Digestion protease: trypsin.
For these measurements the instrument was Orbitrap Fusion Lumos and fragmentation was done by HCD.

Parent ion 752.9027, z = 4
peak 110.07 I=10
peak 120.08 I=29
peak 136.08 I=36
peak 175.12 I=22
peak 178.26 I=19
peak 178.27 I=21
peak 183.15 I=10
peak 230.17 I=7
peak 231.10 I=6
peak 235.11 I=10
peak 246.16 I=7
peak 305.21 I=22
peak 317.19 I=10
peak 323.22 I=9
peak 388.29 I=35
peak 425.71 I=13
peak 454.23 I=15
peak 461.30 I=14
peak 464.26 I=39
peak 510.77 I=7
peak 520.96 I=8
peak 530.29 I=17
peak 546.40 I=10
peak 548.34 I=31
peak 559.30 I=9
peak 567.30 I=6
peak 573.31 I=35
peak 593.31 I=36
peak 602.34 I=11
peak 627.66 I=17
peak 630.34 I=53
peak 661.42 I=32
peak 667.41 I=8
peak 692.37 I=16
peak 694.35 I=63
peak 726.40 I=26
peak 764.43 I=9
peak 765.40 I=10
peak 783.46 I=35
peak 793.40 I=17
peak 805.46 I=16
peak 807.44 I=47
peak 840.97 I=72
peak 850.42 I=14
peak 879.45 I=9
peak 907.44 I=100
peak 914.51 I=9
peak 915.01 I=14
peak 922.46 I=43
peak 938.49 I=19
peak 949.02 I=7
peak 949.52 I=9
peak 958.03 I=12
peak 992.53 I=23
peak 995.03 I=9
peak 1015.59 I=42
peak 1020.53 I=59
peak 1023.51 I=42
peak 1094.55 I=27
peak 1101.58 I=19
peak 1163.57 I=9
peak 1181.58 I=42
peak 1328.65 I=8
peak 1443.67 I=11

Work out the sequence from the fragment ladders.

The precursor m/z of 752.9027 at charge 4+ translates to a neutral mass of 3007.582 Da.

The y series goes from the C-terminus, and its starting value is water plus a proton (19.018):
y1 175.12: +156.10 = R
y2 246.16: +71.04 = A
y3 317.19: +71.03 = A
y4 464.26: +147.07 = F
y5 593.31: +129.05 = E
y6 694.35: +101.04 = T
y7 807.44: +113.09 = L/I
y8 922.46: +115.02 = D
y9 1023.51: +101.05 = T
y10 1094.55: +71.04 = A
y11 1181.58: +87.03 = S
y12 1328.65: +147.07 = F
y13 1443.67: +115.02 = D
The last y ion falls 1564.92 short of MH+, which corresponds to a stretch of undetermined residues

The b series goes from the N-terminus, and its starting value is a proton (1.007):
b? 559.30: +558.29 = a stretch of undetermined residues
b? 630.34: +71.04 = A
b? 793.40: +163.06 = Y
b? 850.42: +57.02 = G
b? 907.44: +57.02 = G
b? 1020.53: +113.09 = L/I

b 1020.53 plus y 1443.67 differs from the neutral mass plus two protons by 545.40 = possibly K(+304.21) + L/I

Reading, N- to C-terminus: [gap 558.29]AYGGL[gap 545.40]DFSATDLTEFAAR (unresolved stretches are given as masses). Read L as L or I.

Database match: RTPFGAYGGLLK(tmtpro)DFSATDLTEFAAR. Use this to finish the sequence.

RTPFG accounts for the 558.29 gap (calc. 558.291).
LK(tmtpro) accounts for the 545.40 gap (calc. 545.386).
The peptide's calculated mass is 3007.573 Da.

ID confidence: 99%
Fragment matches:
120.08: immonium F
136.08: immonium Y
175.12: y1
231.10: int(TE)
235.11: int(AY)
246.16: y2
305.21: cleaved tag
317.19: y3
425.71: b8++
454.23: b9++
464.26: y4
510.77: b10++
546.40: int(LK(tmtpro))
548.34: int(K(tmtpro)D)
559.30: b5
567.30: b11++
593.31: y5
602.34: a6
630.34: b6
661.42: int(LK(tmtpro)D)
694.35: y6
765.40: a7
783.46: b12++
793.40: b7
807.44: y7
840.97: b13++
850.42: b8
879.45: a9
907.44: b9
914.51: b14++
915.01: b14++ isotope
922.46: y8
938.49: y14++
949.02: b15-H2O++
949.52: b15-NH3++
958.03: b15++
992.53: a10
995.03: y15++
1020.53: b10
1023.51: y9
1094.55: y10
1101.58: b18++
1163.57: y11-H2O
1181.58: y11
1328.65: y12
1443.67: y13